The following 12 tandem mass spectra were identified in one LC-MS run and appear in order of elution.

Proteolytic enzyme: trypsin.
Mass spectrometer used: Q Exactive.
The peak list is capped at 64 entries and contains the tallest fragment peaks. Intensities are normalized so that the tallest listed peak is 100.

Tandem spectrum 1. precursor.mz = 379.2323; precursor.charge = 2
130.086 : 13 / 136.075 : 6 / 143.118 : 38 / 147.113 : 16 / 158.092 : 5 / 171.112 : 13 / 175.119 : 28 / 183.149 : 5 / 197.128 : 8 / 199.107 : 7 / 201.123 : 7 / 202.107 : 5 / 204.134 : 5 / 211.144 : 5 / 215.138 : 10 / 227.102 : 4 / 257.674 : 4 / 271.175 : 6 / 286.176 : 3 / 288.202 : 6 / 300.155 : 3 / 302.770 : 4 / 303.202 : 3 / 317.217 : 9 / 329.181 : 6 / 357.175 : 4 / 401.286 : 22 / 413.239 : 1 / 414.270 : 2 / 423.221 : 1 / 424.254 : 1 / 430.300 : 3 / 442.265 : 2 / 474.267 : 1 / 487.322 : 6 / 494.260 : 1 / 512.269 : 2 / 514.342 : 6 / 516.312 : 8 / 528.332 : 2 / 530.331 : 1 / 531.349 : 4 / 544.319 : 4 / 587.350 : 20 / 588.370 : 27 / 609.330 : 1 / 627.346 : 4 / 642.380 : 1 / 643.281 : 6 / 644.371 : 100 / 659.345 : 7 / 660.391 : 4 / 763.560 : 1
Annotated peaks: 143.118 a2; 158.092 y1-17; 171.112 b2; 175.119 y1; 271.175 y2-17; 288.202 y2; 300.155 int(ADL); 329.181 a4; 357.175 b4; 401.286 y3; 413.239 int(ADLL); 516.312 y4; 587.350 y5; 627.346 y6-17; 644.371 y6
Best hit: IGADLLR (prob. 95%)
Molecular formula: C33H60N10O10 | Calculated mass: 756.4494 Da | Precursor neutral mass: 756.450 Da

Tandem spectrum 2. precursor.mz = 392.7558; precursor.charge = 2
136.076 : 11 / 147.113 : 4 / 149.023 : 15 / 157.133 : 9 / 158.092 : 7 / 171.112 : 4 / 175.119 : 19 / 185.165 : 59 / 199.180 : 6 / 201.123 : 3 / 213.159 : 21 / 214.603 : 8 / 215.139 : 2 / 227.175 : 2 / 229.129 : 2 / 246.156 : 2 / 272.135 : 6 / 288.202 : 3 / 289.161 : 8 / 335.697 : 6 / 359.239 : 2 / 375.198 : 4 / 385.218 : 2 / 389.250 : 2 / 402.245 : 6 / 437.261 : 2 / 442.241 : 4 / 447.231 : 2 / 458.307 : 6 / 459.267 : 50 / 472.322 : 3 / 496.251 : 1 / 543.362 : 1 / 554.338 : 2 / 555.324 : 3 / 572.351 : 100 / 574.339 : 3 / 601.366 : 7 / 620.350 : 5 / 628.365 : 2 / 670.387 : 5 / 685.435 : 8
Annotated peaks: 158.092 y1-17; 171.112 int(VA); 175.119 y1; 185.165 a2; 213.159 b2; 288.202 y2; 359.239 y3; 458.307 y4; 555.324 y5-17; 572.351 y5; 685.435 y6
Best hit: VLNVALR (prob. 95%)
Molecular formula: C35H65N11O9 | Calculated mass: 783.4967 Da | Precursor neutral mass: 783.497 Da

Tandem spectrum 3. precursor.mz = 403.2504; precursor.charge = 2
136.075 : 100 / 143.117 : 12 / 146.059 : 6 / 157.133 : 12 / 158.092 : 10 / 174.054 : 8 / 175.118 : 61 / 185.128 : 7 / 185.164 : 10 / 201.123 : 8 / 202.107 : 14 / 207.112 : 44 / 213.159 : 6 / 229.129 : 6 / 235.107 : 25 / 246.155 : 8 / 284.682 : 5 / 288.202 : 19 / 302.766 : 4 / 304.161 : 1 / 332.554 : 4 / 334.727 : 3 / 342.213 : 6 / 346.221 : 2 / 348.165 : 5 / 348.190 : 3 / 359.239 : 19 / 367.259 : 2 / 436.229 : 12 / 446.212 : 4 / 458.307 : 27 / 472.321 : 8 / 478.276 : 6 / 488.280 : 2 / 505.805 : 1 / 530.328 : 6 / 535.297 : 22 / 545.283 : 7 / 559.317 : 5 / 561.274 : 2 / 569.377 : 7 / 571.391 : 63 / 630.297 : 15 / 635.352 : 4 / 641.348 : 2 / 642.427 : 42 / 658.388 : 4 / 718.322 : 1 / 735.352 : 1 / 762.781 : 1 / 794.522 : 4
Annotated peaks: 136.075 Imm-Y; 157.133 int(AL-28); 158.092 y1-17; 175.118 y1; 185.128 int(AL); 185.164 int(LV-28); 207.112 a2; 213.159 int(LV); 229.129 y2-17; 235.107 b2; 246.155 y2; 342.213 y3-17; 348.190 b3; 359.239 y3; 458.307 y4; 571.391 y5; 642.427 y6
Best hit: YALVLAR (prob. 95%)
Molecular formula: C38H64N10O9 | Calculated mass: 804.4858 Da | Precursor neutral mass: 804.486 Da

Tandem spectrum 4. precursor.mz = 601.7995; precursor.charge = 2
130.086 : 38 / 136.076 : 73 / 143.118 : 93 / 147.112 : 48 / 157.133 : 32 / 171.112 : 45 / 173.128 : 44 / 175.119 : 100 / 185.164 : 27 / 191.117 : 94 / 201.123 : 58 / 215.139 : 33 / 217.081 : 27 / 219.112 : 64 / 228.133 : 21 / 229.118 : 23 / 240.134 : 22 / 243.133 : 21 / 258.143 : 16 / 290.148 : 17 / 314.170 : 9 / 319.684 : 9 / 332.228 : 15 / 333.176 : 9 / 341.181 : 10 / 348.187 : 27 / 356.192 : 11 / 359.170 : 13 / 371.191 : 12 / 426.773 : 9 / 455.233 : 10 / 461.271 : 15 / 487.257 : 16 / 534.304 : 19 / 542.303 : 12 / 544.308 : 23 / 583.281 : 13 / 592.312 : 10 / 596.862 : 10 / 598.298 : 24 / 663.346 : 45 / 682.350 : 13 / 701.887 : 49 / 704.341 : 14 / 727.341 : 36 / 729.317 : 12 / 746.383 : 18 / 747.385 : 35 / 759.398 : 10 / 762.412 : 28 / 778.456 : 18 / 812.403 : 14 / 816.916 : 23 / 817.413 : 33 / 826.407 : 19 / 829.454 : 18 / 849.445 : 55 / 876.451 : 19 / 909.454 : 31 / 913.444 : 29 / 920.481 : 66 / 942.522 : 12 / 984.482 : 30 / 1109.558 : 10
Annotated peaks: 136.076 Imm-Y; 175.119 y1; 191.117 a2; 219.112 b2; 240.134 int(ASV-18); 258.143 int(ASV); 290.148 b3; 359.170 b4-18; 534.304 y4-64; 598.298 y4; 663.346 y5-64; 727.341 y5; 762.412 y6-64; 826.407 y6; 849.445 y7-64; 913.444 y7; 920.481 y8-64; 984.482 y8
Best hit: AFASVEYIM(ox)R (prob. 95%)
Molecular formula: C54H83N13O16S | Calculated mass: 1201.5801 Da | Precursor neutral mass: 1201.584 Da

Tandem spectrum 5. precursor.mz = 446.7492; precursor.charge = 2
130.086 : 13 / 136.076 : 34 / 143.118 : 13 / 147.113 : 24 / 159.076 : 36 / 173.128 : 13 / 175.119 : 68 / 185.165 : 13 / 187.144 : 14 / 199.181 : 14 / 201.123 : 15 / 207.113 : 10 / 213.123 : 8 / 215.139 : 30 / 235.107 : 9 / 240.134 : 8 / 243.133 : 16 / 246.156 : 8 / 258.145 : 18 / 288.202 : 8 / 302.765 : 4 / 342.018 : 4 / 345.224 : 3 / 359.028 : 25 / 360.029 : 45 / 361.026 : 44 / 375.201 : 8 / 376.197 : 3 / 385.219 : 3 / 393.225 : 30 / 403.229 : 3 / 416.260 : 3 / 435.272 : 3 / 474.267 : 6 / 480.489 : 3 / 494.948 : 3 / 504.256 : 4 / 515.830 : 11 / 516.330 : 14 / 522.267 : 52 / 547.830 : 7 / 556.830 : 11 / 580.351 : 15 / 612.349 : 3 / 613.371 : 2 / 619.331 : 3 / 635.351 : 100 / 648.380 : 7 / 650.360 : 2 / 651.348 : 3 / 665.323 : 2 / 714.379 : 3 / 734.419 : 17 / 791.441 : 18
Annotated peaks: 159.076 b2; 175.119 y1; 215.139 int(LE-28); 240.134 b3-18; 243.133 int(LE); 246.156 y2; 258.145 b3; 376.197 y3-17; 393.225 y3; 504.256 y4-18; 522.267 y4; 635.351 y5; 734.419 y6; 791.441 y7
Best hit: TGVLEFAR (prob. 99%)
Molecular formula: C40H65N11O12 | Calculated mass: 891.4814 Da | Precursor neutral mass: 891.484 Da

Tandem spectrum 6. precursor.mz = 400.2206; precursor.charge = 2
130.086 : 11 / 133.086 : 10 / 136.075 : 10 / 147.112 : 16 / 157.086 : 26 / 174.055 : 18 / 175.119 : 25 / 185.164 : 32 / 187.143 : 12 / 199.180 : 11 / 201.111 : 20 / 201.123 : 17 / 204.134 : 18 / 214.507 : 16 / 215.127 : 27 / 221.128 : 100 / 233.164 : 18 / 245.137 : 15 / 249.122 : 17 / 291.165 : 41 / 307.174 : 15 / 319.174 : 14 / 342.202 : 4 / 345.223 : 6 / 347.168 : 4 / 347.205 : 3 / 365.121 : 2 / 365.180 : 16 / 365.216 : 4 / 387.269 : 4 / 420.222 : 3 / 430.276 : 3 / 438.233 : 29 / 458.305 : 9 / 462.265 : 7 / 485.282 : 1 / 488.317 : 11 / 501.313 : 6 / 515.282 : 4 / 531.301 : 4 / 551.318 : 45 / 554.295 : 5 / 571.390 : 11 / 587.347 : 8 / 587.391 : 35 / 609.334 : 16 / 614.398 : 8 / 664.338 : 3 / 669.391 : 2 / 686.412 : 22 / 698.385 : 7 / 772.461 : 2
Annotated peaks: 130.086 y1-17; 147.112 y1; 204.134 y2; 221.128 a2; 249.122 b2; 291.165 y3; 420.222 y4-18; 438.233 y4; 551.318 y5; 698.385 y6
Best hit: TFLFSGK (prob. 98%)
Molecular formula: C39H58N8O10 | Calculated mass: 798.4276 Da | Precursor neutral mass: 798.427 Da

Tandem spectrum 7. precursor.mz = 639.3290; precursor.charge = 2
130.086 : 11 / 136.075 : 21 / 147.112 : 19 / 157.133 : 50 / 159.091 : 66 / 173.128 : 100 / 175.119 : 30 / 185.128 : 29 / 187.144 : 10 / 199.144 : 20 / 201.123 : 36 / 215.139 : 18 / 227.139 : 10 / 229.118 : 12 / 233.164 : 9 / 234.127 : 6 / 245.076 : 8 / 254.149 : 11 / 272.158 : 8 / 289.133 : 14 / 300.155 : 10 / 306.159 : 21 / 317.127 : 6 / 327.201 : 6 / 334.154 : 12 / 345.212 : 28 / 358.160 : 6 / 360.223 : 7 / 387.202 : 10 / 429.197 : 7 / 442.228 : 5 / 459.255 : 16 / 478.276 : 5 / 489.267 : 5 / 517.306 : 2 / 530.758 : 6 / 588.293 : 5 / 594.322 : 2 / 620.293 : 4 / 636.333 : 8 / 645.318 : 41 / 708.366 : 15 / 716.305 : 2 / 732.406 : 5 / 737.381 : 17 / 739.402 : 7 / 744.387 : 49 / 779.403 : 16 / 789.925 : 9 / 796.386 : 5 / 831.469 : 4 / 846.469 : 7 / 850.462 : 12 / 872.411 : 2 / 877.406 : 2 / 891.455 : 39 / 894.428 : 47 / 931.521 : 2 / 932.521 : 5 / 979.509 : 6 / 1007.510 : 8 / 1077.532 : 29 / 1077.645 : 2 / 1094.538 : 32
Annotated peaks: 130.086 y1-17; 147.112 y1; 159.091 Imm-W; 173.128 a2; 201.123 b2; 306.159 int(WF-28); 327.201 y3-18; 334.154 int(WF); 345.212 y3; 387.202 b3; 442.228 y4-17; 459.255 y4; 530.758 y9-17^2; 588.293 y5; 645.318 y6; 744.387 y7; 891.455 y8; 1077.532 y9
Best hit: TVWFVGENPTK (prob. 99%)
Molecular formula: C60H88N14O17 | Calculated mass: 1276.6452 Da | Precursor neutral mass: 1276.643 Da

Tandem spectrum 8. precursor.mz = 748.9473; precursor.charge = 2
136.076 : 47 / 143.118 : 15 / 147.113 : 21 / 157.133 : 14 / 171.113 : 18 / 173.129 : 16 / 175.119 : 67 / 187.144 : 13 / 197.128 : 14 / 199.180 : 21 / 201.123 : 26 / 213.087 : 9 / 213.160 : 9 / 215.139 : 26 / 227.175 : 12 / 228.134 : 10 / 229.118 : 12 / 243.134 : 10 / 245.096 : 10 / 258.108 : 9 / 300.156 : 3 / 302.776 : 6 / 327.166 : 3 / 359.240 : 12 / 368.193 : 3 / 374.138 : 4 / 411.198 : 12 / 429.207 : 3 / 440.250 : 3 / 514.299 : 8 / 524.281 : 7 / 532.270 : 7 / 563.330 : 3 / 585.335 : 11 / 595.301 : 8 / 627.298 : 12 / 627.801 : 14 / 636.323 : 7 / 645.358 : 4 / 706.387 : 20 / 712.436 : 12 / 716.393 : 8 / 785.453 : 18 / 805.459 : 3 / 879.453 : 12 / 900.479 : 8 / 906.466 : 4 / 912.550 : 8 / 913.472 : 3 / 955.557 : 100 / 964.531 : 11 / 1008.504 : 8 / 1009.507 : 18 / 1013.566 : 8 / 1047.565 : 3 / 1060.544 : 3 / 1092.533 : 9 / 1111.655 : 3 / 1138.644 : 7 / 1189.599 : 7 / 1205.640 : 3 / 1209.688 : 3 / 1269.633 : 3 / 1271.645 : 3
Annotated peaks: 175.119 y1; 199.180 a2; 227.175 b2; 359.240 y3; 585.335 y5; 712.436 b6; 785.453 y7; 900.479 y8; 912.550 b8; 1013.566 y9; 1138.644 b10; 1209.688 b11
Best hit: LITRLDSLPEAIR (prob. 95%)
Molecular formula: C66H117N19O20 | Calculated mass: 1495.8722 Da | Precursor neutral mass: 1495.880 Da

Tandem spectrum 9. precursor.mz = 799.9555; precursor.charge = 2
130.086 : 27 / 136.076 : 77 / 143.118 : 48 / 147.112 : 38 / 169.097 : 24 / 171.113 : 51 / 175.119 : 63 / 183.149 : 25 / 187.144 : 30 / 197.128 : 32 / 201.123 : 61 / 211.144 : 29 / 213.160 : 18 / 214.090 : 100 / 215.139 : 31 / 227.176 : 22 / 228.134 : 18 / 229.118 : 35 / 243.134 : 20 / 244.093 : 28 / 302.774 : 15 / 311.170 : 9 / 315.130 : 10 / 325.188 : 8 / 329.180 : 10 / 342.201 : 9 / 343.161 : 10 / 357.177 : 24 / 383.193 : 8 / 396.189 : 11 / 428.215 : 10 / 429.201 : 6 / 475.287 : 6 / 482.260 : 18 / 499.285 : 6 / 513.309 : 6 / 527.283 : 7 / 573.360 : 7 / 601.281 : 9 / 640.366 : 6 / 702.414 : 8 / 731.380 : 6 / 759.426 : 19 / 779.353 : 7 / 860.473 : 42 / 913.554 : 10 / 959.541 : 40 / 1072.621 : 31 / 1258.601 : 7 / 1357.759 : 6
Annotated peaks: 130.086 y1-17; 143.118 a2; 147.112 y1; 171.113 b2; 244.093 int(AGD); 315.130 int(AAGD); 342.201 int(DLL); 357.177 int(AGDL); 396.189 b5-18; 429.201 int(ADLE); 499.285 a6; 527.283 b6; 573.360 y5; 640.366 b7; 759.426 y7; 860.473 y8; 959.541 y9; 1072.621 y10; 1357.759 y13
Best hit: VAAGDLLVTADLEAIK (prob. 98%)
Molecular formula: C71H123N17O24 | Calculated mass: 1597.8927 Da | Precursor neutral mass: 1597.896 Da

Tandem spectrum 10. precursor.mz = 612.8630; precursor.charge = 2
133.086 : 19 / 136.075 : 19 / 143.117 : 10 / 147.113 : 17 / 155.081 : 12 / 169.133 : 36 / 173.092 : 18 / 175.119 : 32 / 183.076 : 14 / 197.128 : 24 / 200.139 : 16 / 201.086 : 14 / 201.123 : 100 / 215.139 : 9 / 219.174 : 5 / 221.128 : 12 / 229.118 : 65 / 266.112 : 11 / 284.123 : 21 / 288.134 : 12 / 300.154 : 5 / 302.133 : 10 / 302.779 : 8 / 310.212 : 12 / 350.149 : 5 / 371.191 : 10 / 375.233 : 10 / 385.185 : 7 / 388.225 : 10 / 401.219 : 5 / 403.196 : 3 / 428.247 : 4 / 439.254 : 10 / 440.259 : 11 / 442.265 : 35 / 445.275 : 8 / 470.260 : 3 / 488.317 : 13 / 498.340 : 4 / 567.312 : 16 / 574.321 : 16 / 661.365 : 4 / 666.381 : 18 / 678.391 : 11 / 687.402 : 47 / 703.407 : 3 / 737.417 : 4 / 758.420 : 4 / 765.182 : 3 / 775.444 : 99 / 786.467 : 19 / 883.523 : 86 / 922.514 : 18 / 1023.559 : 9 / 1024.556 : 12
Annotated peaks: 147.113 y1; 169.133 int(PV-28); 197.128 int(PV); 200.139 y2-18; 201.123 a2; 229.118 b2; 310.212 int(LPV); 371.191 int(LEQ); 428.247 y4-17; 439.254 b4; 442.265 y8^2; 445.275 y4; 470.260 int(VLEQ); 567.312 int(PVLEQ); 574.321 y5; 666.381 int(PVLEQV); 687.402 y6; 786.467 y7; 883.523 y8
Best hit: DLLPVLEQVAK (prob. 95%)
Molecular formula: C56H97N13O17 | Calculated mass: 1223.7125 Da | Precursor neutral mass: 1223.711 Da

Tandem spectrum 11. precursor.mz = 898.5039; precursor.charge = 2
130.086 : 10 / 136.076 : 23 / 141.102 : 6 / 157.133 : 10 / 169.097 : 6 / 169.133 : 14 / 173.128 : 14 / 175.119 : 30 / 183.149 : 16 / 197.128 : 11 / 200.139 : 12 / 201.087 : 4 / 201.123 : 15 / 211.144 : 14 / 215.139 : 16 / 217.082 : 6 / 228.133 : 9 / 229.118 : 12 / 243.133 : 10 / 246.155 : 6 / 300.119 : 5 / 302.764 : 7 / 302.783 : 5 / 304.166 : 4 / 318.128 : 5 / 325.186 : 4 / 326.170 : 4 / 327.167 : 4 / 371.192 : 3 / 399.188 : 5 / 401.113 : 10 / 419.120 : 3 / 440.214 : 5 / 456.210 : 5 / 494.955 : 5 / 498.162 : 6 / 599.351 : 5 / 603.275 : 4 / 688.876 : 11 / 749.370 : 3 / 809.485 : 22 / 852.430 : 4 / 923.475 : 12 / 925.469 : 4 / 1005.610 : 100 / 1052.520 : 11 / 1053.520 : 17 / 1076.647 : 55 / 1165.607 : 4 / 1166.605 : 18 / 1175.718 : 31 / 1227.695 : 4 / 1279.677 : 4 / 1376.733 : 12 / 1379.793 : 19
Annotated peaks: 141.102 int(AP-28); 169.097 int(AP); 169.133 int(PV-28); 173.128 int(TV-28); 175.119 y1; 183.149 int(PI-28); 197.128 int(PV); 201.123 int(TV); 211.144 int(PI); 217.082 b2; 229.118 int(EV); 300.119 b3-18; 304.166 int(VGF); 318.128 b3; 326.170 int(PEV); 399.188 b4-18; 456.210 b5-18; 599.351 y5; 603.275 b6-18; 809.485 y7; 1005.610 y9; 1076.647 y10; 1175.718 y11; 1379.793 y13
Best hit: TDTVGFVAPVPIPEVVR (prob. 99%)
Molecular formula: C83H134N20O24 | Calculated mass: 1794.9880 Da | Precursor neutral mass: 1794.993 Da

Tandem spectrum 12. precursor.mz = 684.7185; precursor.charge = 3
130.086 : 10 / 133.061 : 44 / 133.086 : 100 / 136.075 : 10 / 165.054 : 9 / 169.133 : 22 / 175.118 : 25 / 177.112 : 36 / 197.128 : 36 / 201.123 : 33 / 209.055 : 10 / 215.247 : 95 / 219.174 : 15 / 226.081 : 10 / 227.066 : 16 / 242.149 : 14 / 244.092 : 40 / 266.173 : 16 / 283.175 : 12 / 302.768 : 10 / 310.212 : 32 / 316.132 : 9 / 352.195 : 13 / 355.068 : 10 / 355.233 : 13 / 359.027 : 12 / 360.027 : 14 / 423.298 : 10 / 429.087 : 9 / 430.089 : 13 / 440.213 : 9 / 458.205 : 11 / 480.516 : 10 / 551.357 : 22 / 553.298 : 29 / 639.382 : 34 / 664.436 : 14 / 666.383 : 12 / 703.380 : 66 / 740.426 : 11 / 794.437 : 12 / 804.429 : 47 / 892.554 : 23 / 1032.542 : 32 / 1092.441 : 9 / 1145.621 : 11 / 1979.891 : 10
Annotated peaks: 130.086 y1-17; 226.081 b2-18; 227.066 b2-17; 242.149 int(AAV); 244.092 b2; 310.212 int(PVI); 316.132 int(PAM(ox)); 352.195 y7^2; 355.233 int(ILQ); 423.298 int(PVIL); 440.213 b4; 458.205 int(PAM(ox)AA); 551.357 int(PVILQ); 553.298 b5; 639.382 y7-64; 664.436 int(PVILQL); 666.383 b6; 703.380 y7; 740.426 y8-64; 794.437 b7; 804.429 y8; 1032.542 y10; 1145.621 y11
Best hit: DQPVILQLLDITPAM(ox)AAVK (prob. 99%)
Molecular formula: C92H158N22O28S | Calculated mass: 2051.1337 Da | Precursor neutral mass: 2051.134 Da